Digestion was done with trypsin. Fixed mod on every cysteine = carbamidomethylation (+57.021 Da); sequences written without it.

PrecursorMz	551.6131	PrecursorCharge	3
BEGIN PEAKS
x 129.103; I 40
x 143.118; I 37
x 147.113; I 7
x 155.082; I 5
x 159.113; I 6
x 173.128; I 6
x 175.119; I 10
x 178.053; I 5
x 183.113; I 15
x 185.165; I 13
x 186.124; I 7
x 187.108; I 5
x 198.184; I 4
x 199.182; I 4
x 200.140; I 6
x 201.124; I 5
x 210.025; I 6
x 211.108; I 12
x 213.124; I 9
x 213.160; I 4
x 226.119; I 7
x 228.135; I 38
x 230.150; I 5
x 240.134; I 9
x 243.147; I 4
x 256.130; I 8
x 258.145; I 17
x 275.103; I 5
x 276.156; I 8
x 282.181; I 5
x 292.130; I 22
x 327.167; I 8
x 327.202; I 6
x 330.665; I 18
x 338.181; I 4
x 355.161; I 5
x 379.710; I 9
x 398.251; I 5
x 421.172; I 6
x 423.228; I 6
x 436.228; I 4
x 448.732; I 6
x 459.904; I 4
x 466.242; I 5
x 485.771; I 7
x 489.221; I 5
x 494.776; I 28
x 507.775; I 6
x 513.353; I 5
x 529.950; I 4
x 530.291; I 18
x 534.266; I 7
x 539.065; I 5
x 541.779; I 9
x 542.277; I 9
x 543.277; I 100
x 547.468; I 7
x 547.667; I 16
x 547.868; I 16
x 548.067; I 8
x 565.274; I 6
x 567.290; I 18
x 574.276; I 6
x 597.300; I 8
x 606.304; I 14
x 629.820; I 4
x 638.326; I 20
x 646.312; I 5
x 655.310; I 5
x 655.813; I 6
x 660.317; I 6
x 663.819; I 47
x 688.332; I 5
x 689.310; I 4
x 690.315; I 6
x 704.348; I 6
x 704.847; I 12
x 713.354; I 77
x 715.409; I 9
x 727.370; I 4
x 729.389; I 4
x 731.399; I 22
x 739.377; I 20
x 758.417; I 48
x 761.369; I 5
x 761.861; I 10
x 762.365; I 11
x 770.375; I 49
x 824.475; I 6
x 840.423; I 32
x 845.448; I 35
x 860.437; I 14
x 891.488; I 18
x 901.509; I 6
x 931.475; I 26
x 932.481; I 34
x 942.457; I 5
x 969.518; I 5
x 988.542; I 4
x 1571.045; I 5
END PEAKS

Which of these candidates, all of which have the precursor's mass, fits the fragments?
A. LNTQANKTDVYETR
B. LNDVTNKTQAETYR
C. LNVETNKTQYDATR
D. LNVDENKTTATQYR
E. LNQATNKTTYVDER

Best fit: D

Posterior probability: 0.99
Identified fragments: y12 2+ at 713.354, y13 2+ at 770.375, y11 2+ at 663.819, b2 at 228.135, y7 at 840.423, y5 at 638.326, y6 at 739.377, y4 at 567.290, y10 2+ at 606.304, b2-NH3 at 211.108, y12-NH3 2+ at 704.847, y13-NH3 2+ M+1 at 762.365, y1 at 175.119, y13-NH3 2+ at 761.861, y9 2+ M+1 at 542.277, y9 2+ at 541.779, y10-H2O 2+ at 597.300, a2 at 200.140, b8-H2O 2+ at 448.732, b3 at 327.202, y12-H2O 2+ at 704.348, y11-NH3 2+ M+1 at 655.813, y13-H2O 2+ at 761.369, y3 at 466.242, y11-NH3 2+ at 655.310, y2 at 338.181